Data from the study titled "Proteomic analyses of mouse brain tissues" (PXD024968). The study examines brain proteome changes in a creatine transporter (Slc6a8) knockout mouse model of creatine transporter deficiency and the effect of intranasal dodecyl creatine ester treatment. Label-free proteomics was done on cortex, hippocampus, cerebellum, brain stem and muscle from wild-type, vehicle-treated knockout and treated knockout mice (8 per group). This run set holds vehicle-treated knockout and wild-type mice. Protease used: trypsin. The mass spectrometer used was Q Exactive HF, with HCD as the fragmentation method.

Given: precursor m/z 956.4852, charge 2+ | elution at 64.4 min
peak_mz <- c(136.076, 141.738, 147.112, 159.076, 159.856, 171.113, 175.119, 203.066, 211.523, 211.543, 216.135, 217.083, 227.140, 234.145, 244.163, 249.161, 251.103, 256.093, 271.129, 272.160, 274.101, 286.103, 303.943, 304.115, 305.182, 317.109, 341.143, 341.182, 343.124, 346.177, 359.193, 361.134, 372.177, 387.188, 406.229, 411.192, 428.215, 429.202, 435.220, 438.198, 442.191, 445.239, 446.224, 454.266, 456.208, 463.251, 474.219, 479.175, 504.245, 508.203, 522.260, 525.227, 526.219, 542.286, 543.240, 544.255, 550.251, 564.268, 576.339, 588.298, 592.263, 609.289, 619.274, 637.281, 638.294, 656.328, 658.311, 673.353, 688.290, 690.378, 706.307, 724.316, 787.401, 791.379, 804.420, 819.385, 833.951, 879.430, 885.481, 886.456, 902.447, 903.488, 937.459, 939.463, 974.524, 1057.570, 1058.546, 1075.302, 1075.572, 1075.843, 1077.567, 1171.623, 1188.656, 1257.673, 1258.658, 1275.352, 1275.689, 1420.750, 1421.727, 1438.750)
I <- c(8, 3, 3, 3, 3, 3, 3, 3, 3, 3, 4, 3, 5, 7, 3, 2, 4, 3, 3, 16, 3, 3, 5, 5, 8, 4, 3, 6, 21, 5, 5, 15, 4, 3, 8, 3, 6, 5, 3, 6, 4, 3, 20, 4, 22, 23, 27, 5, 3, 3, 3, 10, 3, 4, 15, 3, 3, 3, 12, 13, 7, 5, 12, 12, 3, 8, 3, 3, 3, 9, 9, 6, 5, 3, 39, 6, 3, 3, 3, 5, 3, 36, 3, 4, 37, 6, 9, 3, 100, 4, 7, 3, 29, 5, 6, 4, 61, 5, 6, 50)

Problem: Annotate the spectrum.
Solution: 147.112 (y1) | 234.145 (y2) | 305.182 (y3) | 406.229 (y4) | 463.251 (y5) | 576.339 (y6) | 690.378 (y7) | 804.420 (y8) | 903.488 (y9) | 974.524 (y10) | 1075.572 (y11) | 1188.656 (y12) | 1275.689 (y13) | 1438.750 (y14) | 203.066 (b2) | 304.115 (b3) | 361.134 (b4) | 474.219 (b5) | 637.281 (b6) | 724.316 (b7) | 216.135 (y2-H2O) | 445.239 (y5-H2O) | 446.224 (y5-NH3) | 673.353 (y7-NH3) | 885.481 (y9-H2O) | 886.456 (y9-NH3) | 1057.570 (y11-H2O) | 1058.546 (y11-NH3) | 1171.623 (y12-NH3) | 1257.673 (y13-H2O) | 1258.658 (y13-NH3) | 1420.750 (y14-H2O) | 1421.727 (y14-NH3) | 286.103 (b3-H2O) | 343.124 (b4-H2O) | 456.208 (b5-H2O) | 619.274 (b6-H2O) | 706.307 (b7-H2O) | 819.385 (b8-H2O) | 609.289 (a6) | 159.076 (int TG) | 171.113 (int GL) | 217.083 (int DT) | 251.103 (int YS) | 256.093 (int DTG-H2O) | 272.160 (int TGL) | 274.101 (int DTG) | 387.188 (int DTGL) | 435.220 (int TGLY) | 136.076 (imm Y)

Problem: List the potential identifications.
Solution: SDTGLYSITAVNNLGTASK
Match probability: 99%
Next best: -

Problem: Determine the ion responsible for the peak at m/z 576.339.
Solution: The ion y6 gives the peak at m/z 576.339; it corresponds to the last 6 residues (LGTASK), charge 1+.